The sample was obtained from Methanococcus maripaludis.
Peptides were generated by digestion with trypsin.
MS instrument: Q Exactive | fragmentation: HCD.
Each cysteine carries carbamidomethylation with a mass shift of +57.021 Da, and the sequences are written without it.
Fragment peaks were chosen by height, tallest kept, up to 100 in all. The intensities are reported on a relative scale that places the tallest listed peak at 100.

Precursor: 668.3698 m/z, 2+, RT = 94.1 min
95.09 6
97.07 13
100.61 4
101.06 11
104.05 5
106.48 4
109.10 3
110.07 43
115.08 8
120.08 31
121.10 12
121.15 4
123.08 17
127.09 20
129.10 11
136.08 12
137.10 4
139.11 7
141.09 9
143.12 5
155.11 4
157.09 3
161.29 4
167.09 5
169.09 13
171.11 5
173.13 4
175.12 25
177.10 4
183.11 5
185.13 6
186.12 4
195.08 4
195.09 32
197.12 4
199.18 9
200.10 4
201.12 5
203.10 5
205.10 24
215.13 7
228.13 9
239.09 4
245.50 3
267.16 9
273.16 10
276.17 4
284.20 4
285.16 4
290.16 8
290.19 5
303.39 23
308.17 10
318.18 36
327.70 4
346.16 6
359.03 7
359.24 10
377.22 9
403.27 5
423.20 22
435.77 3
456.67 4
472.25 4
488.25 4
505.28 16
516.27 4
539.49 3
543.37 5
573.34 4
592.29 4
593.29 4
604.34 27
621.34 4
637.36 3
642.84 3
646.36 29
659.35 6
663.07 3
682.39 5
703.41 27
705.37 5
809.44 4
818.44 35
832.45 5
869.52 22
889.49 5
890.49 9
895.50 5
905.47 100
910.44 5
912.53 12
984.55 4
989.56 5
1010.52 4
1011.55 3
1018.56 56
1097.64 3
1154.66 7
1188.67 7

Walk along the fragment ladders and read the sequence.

A precursor at m/z 668.3698 with charge 2+ means a neutral mass of 1334.725 Da.

y ladder, read from the C-terminal end, beginning with water plus a proton (19.018):
y1 175.12: +156.10 = R
y2 276.17: +101.05 = T
y3 377.22: +101.05 = T
y4 505.28: +128.06 = Q
y5 604.34: +99.06 = V
y6 703.41: +99.07 = V
y7 818.44: +115.03 = D
y8 905.47: +87.03 = S
y9 1018.56: +113.09 = L/I
y11 1188.67: +170.11 = tentatively A + V, or G + L/I, order unknown
Gap between the last y ion and the whole peptide (MH+): 147.06 = F

b ladder, read from the N-terminal end, beginning with a proton (1.007):
b2 205.10: +204.09 = tentatively F + G, order unknown
b3 318.18: +113.08 = L/I

Joining the ladders at b 205.10 and y 1188.67: 57.03 = G

Sequence matched: FGILSDVVQTTR (theoretical mass 1334.719 Da). Caveat: nothing in these steps tells L from I.

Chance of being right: 0.99
Annotation:
120.08 → Imm-F
175.12 → y1
177.10 → a2
205.10 → b2
276.17 → y2
284.20 → int. GIL
290.19 → a3
318.18 → b3
377.22 → y3
488.25 → y4-17
505.28 → y4
604.34 → y5
703.41 → y6
818.44 → y7
905.47 → y8
1018.56 → y9
1188.67 → y11